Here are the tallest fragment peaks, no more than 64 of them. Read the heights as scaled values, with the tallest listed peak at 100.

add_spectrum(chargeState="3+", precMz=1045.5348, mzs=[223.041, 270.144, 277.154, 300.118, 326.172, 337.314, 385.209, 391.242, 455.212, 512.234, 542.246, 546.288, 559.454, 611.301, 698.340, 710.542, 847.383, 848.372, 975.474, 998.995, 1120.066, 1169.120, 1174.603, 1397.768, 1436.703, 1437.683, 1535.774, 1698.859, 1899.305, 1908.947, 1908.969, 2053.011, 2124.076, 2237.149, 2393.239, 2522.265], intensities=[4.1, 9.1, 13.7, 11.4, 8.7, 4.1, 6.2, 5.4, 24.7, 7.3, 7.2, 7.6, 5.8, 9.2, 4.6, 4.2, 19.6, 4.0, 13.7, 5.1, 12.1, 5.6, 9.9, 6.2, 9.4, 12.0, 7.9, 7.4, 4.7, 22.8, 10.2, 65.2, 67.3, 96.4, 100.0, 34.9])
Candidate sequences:
* VTSPDLEGVLAGSPLYVFDKAKGEDELER | 99%
Modified residues: none
Formula: C139H220N34O48
Mass error: +0.2 ppm
Share of listed intensity explained: 82%
Backbone bonds with an ion: 13 of 28
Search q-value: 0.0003
Protein match: Probable translation initiation factor IF-2 (aIF-2, A0A060HQ01)
Position in protein: 309-337
Species: Nitrososphaera viennensis
Observed mass: 3133.583 Da
Order not shown by the fragments: V1-P4, D5-L6, G8-V9, G12-S13, P14-Y16, F18-D19, K20-A21, G23-D25, E26-R29
Assignments:
546.288  y4
847.383  y7
975.474  y8
1174.603  y10
1436.703  y12
1535.774  y13
1908.969  y16
2053.011  y18
2124.076  y19
2237.149  y20
2393.239  y22
2522.265  y23
385.209  b4
270.144  b3-H2O
277.154  int LY
300.118  int SPD
326.172  int PDL
455.212  int PDLE
512.234  int PDLEG
611.301  int PDLEGV

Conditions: The sample was sourced from Nitrososphaera viennensis EN76. Proteins were digested with trypsin. Which instrument? Q Exactive Plus. Peaks come from MaxQuant's processed lists, in which most multiply charged fragments are given as 1+.